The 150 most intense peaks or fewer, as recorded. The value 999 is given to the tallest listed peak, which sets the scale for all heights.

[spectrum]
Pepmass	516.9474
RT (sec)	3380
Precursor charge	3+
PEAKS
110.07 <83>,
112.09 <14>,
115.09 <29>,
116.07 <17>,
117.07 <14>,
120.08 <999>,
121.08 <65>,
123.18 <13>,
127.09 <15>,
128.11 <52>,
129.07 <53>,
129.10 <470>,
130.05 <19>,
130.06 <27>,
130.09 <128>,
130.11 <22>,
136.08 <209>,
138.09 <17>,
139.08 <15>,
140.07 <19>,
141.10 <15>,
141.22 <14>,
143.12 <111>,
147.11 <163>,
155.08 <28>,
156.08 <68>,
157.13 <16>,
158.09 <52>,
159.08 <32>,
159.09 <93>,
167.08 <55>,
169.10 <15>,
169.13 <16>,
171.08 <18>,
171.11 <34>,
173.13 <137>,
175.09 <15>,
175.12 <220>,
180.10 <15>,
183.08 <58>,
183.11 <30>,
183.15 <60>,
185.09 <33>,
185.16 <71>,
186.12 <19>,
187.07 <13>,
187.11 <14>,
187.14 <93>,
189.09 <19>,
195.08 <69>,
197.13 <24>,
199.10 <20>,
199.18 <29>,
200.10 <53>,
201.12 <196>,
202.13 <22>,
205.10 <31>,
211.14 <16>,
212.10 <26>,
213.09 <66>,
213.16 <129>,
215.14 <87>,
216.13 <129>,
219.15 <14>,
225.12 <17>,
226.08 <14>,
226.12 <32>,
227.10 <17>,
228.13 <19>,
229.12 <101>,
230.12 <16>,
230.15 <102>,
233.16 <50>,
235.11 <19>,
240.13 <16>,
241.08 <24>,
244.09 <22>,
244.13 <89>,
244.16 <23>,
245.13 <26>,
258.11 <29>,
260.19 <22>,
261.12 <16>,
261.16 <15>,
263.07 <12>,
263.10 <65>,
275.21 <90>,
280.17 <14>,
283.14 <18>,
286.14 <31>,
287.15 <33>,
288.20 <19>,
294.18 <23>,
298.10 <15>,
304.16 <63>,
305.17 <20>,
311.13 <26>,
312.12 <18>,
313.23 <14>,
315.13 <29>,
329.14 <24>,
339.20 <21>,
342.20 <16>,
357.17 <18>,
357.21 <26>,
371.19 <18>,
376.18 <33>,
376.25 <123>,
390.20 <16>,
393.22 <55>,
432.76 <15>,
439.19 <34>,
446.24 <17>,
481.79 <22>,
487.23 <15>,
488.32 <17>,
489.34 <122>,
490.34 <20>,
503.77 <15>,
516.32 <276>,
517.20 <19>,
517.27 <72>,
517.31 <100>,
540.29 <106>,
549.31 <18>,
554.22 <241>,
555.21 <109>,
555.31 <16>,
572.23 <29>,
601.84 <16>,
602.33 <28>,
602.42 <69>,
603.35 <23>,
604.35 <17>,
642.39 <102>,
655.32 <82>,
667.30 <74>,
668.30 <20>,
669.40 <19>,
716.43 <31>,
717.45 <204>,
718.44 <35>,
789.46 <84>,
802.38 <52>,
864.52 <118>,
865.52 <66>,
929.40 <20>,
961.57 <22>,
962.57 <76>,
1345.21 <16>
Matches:
  QEAQDLFDIITKK, very strong, 99%
Modified residues: none
Calculated mass: 1547.8195 Da
Share of listed intensity explained: 38%
Cleavages seen: 10 of 12
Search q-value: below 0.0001
Protein match: Uncharacterized protein (PTTT1_LOCUS11834, A0A8J9S571)
Position in protein: 52-64
Protein's organism: Phaeodactylum tricornutum
Peak identities:
mz,ion
120.08,immonium F
121.08,immonium F iso1
129.10,y1-H2O
130.09,y1-NH3
147.11,y1
230.12,a2
241.08,b2-NH3
258.11,b2
275.21,y2
311.13,b3-H2O
312.12,b3-NH3
315.13,int. AQD
329.14,b3
342.20,int. DII
357.17,int. QDL
376.18,int. DLF
376.25,y3
439.19,b4-H2O
489.34,y4
490.34,y4 iso1
554.22,b5-H2O
572.23,b5
601.84,y10-H2O++
602.33,y10-NH3++
602.42,y5
667.30,b6-H2O
668.30,b6-H2O iso1
717.45,y6
864.52,y7
865.52,y7 iso1
929.40,b8-H2O

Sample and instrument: The sample was sourced from Phaeodactylum tricornutum. Digest: trypsin. Recorded on Q Exactive Plus.